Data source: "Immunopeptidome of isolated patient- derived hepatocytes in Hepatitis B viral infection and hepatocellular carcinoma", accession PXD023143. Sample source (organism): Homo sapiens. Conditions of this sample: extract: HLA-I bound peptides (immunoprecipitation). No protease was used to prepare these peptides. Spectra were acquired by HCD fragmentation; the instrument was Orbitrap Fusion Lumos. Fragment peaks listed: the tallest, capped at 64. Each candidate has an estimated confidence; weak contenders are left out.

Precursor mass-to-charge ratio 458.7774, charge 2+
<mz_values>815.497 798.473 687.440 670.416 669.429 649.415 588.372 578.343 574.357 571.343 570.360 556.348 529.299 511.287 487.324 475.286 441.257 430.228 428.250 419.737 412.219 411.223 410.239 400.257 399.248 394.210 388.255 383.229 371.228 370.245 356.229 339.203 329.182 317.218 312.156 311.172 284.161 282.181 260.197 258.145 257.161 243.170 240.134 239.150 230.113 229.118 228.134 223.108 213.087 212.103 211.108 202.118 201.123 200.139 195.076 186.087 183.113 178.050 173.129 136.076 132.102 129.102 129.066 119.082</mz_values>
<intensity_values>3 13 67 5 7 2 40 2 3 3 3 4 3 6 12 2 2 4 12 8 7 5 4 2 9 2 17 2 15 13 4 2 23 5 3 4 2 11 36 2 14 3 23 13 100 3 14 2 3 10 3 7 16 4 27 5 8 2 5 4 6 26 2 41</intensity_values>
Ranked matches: {"TQVTVQKI": 0.99}
PTMs: none; Molecular formula: C40H73N11O13; Share of listed intensity explained: 70%; Backbone bonds with an ion: 7 of 7; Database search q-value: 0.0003; Residues whose order the peaks leave open: none
Ions assigned: 132.102 [y1], 173.129 [int VT-CO], 183.113 [int VT-H2O], 200.139 [int QV-CO], 201.123 [int VT], 202.118 [a2], 212.103 [b2-H2O], 213.087 [b2-NH3], 228.134 [int QV], 230.113 [b2], 243.170 [y2-NH3], 257.161 [int QK], 260.197 [y2], 311.172 [b3-H2O], 312.156 [b3-NH3], 329.182 [b3], 356.229 [int VQK], 370.245 [y3-H2O], 371.228 [y3-NH3], 388.255 [y3], 399.248 [y7-H2O²⁺], 412.219 [b4-H2O], 428.250 [int QVTV], 430.228 [b4], 487.324 [y4], 511.287 [b5-H2O], 529.299 [b5], 570.360 [y5-H2O], 571.343 [y5-NH3], 588.372 [y5], 669.429 [y6-H2O], 670.416 [y6-NH3], 687.440 [y6], 798.473 [y7-NH3], 815.497 [y7]